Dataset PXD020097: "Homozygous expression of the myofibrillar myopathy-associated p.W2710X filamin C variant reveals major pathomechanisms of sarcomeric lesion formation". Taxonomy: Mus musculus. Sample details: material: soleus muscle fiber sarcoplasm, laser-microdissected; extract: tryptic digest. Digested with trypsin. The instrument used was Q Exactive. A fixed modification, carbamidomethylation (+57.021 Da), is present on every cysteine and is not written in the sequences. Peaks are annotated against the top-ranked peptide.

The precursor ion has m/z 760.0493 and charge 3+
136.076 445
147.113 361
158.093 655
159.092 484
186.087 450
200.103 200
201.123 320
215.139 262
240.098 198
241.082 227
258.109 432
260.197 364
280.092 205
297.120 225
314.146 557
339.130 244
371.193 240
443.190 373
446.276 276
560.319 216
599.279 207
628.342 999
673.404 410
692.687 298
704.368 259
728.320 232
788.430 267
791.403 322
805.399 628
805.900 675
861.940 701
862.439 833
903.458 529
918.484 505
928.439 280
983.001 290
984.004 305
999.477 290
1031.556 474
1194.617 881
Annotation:
imm(Y)	136.076
y1	147.113
a2	158.093
imm(W)	159.092
b2	186.087
internal-AQ	200.103
internal-LS	201.123
internal-QE-H2O	240.098
internal-QE	258.109
y2	260.197
b3-NH3	297.120
b3	314.146
internal-QEI	371.193
b4	443.190
y3	446.276
y4	560.319
y5	673.404
y11²⁺	704.368
y6	788.430
y13²⁺	805.399
y13²⁺+i	805.900
y14²⁺	861.940
y14²⁺+i	862.439
y7	903.458
y15²⁺	918.484
y16²⁺	983.001
y8	1031.556
y9	1194.617
Top candidate: NAQEILSDNVYKDDLNWLK (prob. 99%)
Modifications: none
Chemical formula: C101H156N26O34
Share of listed intensity explained: 76%
Bond coverage: 15 of 18
Protein: Nebulin (Neb, A0A571BF58)
Location: 5313-5331
Protein's organism: Mus musculus
Observed mass: 2277.126 Da